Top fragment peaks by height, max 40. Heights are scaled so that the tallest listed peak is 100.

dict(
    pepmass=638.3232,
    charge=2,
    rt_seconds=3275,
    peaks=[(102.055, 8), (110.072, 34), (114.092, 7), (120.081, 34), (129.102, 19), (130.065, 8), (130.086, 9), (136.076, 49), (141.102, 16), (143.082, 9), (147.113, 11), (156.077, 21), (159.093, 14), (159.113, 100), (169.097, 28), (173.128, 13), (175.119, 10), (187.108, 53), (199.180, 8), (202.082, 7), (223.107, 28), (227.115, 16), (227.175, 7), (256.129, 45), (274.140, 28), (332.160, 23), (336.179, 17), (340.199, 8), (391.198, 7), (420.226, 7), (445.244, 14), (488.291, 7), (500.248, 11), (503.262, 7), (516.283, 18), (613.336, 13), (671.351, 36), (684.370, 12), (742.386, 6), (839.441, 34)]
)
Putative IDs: {"SVSYPAPAYLAH": "firm, 99%"}
Monoisotopic mass: 1274.6295 Da
Matched intensity: 71%
Backbone bonds with an ion: 9 of 11
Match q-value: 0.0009
Specificity: one end was not made by the enzyme
What each peak is: immonium H (110.072); immonium Y (136.076); y1 (156.077); a2 (159.113); b2-H2O (169.097); b2 (187.108); y2 (227.115); b3-H2O (256.129); b3 (274.140); internal-YPA (332.160); y6^2 (336.179); y3 (340.199); y8^2 (420.226); internal-PAYL (445.244); internal-PAPAY (500.248); y4 (503.262); internal-PAYLA (516.283); internal-PAPAYL (613.336); y6 (671.351); y7 (742.386); y8 (839.441)

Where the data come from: The sample comes from Drosophila melanogaster. The protein sample was treated with trypsin for digestion. Acquired on Q Exactive with HCD.